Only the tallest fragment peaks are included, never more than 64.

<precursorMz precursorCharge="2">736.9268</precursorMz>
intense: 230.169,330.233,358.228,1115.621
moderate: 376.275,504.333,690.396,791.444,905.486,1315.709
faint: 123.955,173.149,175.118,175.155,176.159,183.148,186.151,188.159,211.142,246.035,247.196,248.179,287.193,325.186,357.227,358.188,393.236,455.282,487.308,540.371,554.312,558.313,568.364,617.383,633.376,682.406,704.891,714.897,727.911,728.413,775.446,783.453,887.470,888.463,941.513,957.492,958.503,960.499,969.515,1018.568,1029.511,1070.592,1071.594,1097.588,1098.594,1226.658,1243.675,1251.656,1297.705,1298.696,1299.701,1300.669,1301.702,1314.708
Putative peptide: (+229.16)-QPLNTGEQK(+229.16)
Conf.: 99%
Modifications: a TMT 6/10/11-plex tag on the N-terminus and a TMT 6/10/11-plex tag on K9
Chemical formula: C58[13C]8H111N15[15N]2O20
Monoisotopic mass: 1471.8400 Da
Share of listed intensity explained: 75%
Observed mass: 1471.839 Da
Fragment annotation: 376.275 [y1], 504.333 [y2], 633.376 [y3], 690.396 [y4], 791.444 [y5], 905.486 [y6], 1018.568 [y7], 1115.621 [y8], 558.313 [y8++], 358.228 [b1], 455.282 [b2], 568.364 [b3], 682.406 [b4], 783.453 [b5], 969.515 [b7], 487.308 [y2-NH3], 887.470 [y6-H2O], 888.463 [y6-NH3], 1098.594 [y8-NH3], 330.233 [a1], 540.371 [a3], 728.413 [prec-NH3++], 183.148 [int(PL-CO)], 211.142 [int(PL)], 325.186 [int(PLN)], 230.169 [tag ion]

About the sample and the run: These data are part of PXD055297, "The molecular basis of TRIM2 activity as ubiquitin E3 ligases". Species in the dataset: Homo sapiens and Mus musculus. Sample conditions: method: TMT isobaric labelling, high pH reversed-phase fractionation, nanoLC-MS/MS DDA; fraction: fraction 10. Protein cleavage by trypsin. Fragmentation: HCD.